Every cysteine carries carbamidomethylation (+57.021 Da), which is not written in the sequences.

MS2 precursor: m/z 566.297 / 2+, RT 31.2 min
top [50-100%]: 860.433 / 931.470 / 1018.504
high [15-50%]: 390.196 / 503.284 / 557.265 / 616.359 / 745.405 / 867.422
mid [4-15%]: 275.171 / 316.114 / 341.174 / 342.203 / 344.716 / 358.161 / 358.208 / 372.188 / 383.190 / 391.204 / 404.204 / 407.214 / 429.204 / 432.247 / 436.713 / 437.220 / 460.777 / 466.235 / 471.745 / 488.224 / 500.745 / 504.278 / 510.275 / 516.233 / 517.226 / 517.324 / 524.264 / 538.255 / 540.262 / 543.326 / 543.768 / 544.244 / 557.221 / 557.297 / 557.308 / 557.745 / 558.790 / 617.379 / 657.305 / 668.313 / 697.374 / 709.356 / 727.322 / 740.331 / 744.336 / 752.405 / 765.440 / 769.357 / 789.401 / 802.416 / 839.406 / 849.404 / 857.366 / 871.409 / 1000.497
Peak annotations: 275.171 -> y_3 +AGK, 390.196 -> y_4 +D, 503.284 -> y_5 +L, 616.359 -> y_6 +L, 745.405 -> y_7 +E, 860.433 -> y_8 +D, 931.470 -> y_9 +A, 466.235 -> y_9(2+), 1018.504 -> y_10 +S, 516.233 -> b_5, 372.188 -> y_4-H2O, 1000.497 -> y_10-H2O, 500.745 -> y_10-H2O(2+), 839.406 -> b_8-H2O, 557.297 -> prec-H2O(2+), 316.114 -> int(ADE), 342.203 -> int(LLD), 358.161 -> int(DEL)
Likeliest peptide: ISADELLDAGK
Confidence: near certain
Mods: none; Monoisotopic mass: 1130.5819 Da; Order not shown by the fragments: A9-K11

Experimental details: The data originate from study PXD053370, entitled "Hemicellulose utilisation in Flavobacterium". Taxonomy: Flavobacterium sp. F52. Recorded for this sample: strain: DSM2064 (UW101); material: whole cells; medium: minimal A medium with xyloglucan. The proteins underwent trypsin digestion. The peptides were measured on Orbitrap Fusion.